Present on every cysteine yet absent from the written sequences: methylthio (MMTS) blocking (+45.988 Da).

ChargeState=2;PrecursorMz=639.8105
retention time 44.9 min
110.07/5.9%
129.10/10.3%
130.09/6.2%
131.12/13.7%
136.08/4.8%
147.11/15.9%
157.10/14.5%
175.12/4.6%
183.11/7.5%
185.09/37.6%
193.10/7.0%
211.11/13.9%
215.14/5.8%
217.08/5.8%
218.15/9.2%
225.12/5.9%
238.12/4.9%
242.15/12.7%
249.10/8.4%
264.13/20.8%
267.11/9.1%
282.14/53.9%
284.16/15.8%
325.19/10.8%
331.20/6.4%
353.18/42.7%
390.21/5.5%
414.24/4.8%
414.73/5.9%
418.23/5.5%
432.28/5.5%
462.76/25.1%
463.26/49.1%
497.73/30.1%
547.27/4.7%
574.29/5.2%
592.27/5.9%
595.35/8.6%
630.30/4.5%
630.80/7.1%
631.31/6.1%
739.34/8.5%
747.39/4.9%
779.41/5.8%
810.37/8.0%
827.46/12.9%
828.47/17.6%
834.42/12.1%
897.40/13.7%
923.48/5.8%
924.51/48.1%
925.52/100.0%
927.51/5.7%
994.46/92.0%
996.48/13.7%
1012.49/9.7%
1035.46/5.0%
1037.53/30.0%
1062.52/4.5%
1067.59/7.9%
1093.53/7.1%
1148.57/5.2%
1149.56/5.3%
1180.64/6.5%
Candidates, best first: {"ESDLSDTLSPSK": "90%"}
Elemental formula: C52H87N13O24; Intensity explained: 9%; Bonds covered: 7 of 11; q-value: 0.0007; Source protein: Sarcolemmal membrane-associated protein (Slmap, P0C219); Measured neutral mass: 1277.606 Da; Stretches of unproven order: D3-L4, D6-L8, P10-S11
Fragment assignments: 147.11 (y1), 331.20 (y3), 418.23 (y4), 747.39 (y7), 834.42 (y8), 1062.52 (y10), 1149.56 (y11), 217.08 (b2), 129.10 (y1-18), 130.09 (y1-17), 630.80 (precursor-18^2+)
Probable co-eluting peptide: SPVPSAFSDQSR (2+, m/z 639.31): 175.12 (y1), 185.09 (b2), 284.16 (b3), 390.21 (y3), 592.27 (y5), 739.34 (y6), 810.37 (y7), 897.40 (y8), 994.46 (y9), 1093.53 (y10)

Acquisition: The sample is from Rattus norvegicus. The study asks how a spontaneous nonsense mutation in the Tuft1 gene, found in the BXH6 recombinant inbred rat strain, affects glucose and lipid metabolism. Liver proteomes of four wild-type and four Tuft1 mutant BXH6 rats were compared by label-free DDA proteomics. Sample conditions: strain: BXH6 recombinant inbred; material: liver; genotype: wild type. The peptides result from digestion with trypsin. Note that the data were acquired on Orbitrap Exploris 480 with HCD fragmentation.